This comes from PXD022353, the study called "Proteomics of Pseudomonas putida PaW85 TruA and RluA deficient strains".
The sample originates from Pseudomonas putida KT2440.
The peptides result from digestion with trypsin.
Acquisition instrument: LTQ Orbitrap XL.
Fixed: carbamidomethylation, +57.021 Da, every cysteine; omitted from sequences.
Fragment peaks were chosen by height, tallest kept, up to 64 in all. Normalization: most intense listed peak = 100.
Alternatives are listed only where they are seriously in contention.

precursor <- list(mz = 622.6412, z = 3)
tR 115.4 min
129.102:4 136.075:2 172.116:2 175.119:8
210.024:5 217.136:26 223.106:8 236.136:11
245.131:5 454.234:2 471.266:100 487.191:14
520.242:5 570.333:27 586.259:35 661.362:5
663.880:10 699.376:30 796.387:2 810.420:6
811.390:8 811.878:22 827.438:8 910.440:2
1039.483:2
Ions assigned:
| m/z | ion |
|---|---|
| 175.119 | y1 |
| 471.266 | y4 |
| 236.136 | y4^2+ |
| 570.333 | y5 |
| 699.376 | y6 |
| 827.438 | y7 |
| 487.191 | b4 |
| 586.259 | b5 |
| 796.387 | b7 |
| 910.440 | b8 |
| 1039.483 | b9 |
| 520.242 | b9^2+ |
| 454.234 | y4-NH3 |
Match: SDFHVPLNEQEVPAQR [almost certain, 99%]
Precursor error: -2.7 ppm | Bonds covered: 9 of 15 | Organism: Pseudomonas putida | Order taken from the database: S1-H4, P6-L7, P13-Q15